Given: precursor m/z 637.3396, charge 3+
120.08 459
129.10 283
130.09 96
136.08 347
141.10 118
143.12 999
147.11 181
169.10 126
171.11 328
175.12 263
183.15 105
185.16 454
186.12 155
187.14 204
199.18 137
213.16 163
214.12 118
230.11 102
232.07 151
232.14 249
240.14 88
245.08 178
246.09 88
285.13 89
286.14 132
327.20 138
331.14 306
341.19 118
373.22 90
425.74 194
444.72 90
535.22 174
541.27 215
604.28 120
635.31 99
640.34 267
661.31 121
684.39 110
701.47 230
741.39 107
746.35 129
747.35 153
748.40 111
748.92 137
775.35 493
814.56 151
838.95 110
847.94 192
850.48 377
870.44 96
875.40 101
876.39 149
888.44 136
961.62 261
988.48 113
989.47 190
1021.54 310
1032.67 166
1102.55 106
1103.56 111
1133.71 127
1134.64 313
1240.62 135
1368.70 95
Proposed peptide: GIDEGASM(ox)TAFITLALKR (0.99)
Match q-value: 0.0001 | Protein match: Complement C4B (Chido/Rodgers blood group) (LOC127366977, A0A8C4ES51) | Position in protein: 1128-1145 | Species: Dicentrarchus labrax | Order taken from the database: G1-I2, G5-A6, S7-M8, T13-K17
Matched peaks: 120.08 imm(F), 143.12 a2, 171.11 b2, 175.12 y1, 286.14 b3, 684.39 y12^2+, 701.47 y6, 748.40 y14^2+, 814.56 y7, 870.44 y16^2+, 961.62 y8, 1032.67 y9, 1133.71 y10

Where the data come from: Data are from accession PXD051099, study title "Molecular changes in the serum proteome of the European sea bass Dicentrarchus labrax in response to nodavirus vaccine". The sample is from Dicentrarchus labrax. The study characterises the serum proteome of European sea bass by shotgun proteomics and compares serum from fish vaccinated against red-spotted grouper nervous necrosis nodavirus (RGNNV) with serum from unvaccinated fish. The sample: material: blood serum. The peptides result from digestion with trypsin. Spectrometer: Orbitrap Exploris 480.